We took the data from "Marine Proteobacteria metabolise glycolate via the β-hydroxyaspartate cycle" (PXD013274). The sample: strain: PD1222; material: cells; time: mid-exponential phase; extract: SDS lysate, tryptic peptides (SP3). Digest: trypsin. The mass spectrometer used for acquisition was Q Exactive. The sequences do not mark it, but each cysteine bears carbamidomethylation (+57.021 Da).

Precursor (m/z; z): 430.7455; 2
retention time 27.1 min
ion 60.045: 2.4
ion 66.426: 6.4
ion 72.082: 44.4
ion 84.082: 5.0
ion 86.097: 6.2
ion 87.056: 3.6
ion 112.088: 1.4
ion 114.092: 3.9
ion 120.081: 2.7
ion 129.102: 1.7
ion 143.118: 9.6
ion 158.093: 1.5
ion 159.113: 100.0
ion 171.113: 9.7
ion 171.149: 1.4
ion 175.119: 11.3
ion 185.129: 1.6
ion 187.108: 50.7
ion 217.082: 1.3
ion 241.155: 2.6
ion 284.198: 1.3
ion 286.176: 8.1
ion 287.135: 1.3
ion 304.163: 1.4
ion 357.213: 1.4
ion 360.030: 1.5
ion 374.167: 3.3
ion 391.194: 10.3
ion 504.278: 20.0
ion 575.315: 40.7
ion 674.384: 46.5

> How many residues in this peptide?
Number of residues: 8.

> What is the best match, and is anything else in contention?
SVVALSER 99%

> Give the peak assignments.
175.119 (y1), 304.163 (y2), 391.194 (y3), 504.278 (y4), 575.315 (y5), 674.384 (y6), 187.108 (b2), 286.176 (b3), 357.213 (b4), 158.093 (y1-NH3), 287.135 (y2-NH3), 374.167 (y3-NH3), 60.045 (a1), 159.113 (a2), 143.118 (int(VA-CO)), 171.113 (int(VA)), 185.129 (int(AL)), 217.082 (int(SE)), 284.198 (int(VAL)), 72.082 (imm V), 86.097 (imm L/I), 112.088 (imm R-NH3)

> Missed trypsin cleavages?
Zero missed sites.